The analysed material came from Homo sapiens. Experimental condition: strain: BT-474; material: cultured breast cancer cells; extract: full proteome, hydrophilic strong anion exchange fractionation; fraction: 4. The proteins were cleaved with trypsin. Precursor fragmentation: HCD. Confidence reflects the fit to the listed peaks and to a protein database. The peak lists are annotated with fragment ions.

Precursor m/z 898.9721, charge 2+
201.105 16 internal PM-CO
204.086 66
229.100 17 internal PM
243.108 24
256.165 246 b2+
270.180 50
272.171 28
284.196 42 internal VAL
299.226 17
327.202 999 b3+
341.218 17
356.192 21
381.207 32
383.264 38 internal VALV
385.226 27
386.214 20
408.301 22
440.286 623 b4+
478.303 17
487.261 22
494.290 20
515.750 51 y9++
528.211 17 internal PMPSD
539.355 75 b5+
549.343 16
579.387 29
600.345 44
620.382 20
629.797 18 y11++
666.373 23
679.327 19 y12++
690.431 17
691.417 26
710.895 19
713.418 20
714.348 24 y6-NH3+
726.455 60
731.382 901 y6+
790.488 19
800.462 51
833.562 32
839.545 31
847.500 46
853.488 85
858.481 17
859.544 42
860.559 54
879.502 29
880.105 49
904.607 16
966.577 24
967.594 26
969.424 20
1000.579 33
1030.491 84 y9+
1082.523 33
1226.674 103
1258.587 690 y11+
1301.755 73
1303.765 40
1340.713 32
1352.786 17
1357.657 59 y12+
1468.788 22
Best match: (carb)-LVALVPMPSDPPFNTR (confidence 90%)
Modifications: carbamylation on the N-terminus | Precursor error: +0.3 ppm | Matched intensity: 72% | Bond coverage: 6 of 15 | Protein: Grainyhead-like protein 2 homolog (GRHL2, Q6ISB3)